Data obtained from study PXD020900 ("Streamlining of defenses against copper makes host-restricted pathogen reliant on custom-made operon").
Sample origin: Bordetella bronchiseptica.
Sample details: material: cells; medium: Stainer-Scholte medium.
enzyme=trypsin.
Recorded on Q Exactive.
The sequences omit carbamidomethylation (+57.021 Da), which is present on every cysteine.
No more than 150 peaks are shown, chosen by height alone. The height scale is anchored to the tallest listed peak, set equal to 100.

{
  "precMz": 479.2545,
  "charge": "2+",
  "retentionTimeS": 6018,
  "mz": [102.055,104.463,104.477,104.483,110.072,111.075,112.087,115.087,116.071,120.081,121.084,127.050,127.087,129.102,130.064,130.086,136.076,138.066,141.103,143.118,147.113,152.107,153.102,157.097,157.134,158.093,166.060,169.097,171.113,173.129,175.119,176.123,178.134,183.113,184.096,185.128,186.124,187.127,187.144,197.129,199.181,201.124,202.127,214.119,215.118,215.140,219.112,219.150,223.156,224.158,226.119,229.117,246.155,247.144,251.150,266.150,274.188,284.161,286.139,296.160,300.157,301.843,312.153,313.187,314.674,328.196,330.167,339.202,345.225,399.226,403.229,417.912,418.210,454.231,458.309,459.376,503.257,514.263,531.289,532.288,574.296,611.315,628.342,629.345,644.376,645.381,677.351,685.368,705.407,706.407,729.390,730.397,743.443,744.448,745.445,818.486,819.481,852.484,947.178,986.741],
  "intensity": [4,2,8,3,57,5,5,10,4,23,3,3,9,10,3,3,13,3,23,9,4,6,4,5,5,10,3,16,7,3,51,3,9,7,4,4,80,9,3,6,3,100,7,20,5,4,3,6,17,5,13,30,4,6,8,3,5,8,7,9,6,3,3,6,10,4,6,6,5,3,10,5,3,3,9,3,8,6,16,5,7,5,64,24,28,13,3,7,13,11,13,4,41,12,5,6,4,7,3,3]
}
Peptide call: DLTPQLDR
Estimated probability: 0.99
Other contenders: none in contention
Modified residues: none; Elemental formula: C40H68N12O15; Intensity explained: 35%; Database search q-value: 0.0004; From protein: Arylsulfatase (L490_0641, A0ABR4RLQ7); Location: 293-300; Observed mass: 956.494 Da; Stretches of unproven order: D1-L2, L6-D7
Explained peaks: [(112.087, "imm R-NH3"), (158.093, "y1-NH3"), (175.119, "y1"), (176.123, "y1 isotope"), (201.124, "a2"), (202.127, "a2 isotope"), (229.117, "b2"), (266.150, "y4++"), (312.153, "b3-H2O"), (314.674, "y5++"), (330.167, "b3"), (339.202, "internal PQL"), (403.229, "y3"), (454.231, "internal PQLD"), (514.263, "y4-NH3"), (531.289, "y4"), (532.288, "y4 isotope"), (611.315, "y5-NH3"), (628.342, "y5"), (629.345, "y5 isotope"), (729.390, "y6"), (730.397, "y6 isotope")]